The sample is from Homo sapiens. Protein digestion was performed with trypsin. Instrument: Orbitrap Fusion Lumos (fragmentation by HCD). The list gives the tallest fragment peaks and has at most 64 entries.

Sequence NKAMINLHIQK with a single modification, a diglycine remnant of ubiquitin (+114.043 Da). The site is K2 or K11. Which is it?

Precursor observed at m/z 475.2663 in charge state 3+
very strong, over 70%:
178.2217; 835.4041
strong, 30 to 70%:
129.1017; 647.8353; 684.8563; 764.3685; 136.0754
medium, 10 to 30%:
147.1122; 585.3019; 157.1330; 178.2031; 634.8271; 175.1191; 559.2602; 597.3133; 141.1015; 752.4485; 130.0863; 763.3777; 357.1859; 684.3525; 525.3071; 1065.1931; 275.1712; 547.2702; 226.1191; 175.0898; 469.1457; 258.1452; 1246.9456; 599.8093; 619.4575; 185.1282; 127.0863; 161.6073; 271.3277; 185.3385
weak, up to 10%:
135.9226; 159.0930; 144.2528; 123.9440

With the modification on K2 there is a fit to y(1) at 147.1122, b(2) at 357.1859 and b(4) at 559.2602; with it on K11 there is not. NK(+114.04)AMINLHIQK, modified at K2.

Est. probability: 99%
Fragment matches: 129.1017 [y(1)-H2O] | 130.0863 [y(1)-NH3] | 147.1122 [y(1)] | 258.1452 [y(2)-NH3] | 275.1712 [y(2)] | 357.1859 [b(2)] | 525.3071 [y(4)] | 559.2602 [b(4)] | 752.4485 [y(6)]